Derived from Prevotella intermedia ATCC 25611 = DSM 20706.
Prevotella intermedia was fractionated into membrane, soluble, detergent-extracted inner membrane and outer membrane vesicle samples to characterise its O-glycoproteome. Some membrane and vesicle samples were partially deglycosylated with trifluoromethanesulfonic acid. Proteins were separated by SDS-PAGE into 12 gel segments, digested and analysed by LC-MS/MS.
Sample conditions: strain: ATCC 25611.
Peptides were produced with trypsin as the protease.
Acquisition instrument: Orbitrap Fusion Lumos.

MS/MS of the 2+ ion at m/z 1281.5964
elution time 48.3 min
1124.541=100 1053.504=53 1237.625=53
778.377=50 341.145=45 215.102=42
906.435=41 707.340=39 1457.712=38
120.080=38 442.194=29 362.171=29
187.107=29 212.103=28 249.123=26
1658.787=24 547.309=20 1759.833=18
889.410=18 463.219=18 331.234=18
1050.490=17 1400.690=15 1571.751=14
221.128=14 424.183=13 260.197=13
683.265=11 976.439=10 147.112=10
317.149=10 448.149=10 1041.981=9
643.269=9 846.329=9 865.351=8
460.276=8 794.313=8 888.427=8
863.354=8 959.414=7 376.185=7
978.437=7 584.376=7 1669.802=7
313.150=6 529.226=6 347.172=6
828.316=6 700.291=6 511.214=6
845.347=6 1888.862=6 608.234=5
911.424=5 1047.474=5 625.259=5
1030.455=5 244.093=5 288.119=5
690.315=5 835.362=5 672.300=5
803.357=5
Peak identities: -
Best candidate: none found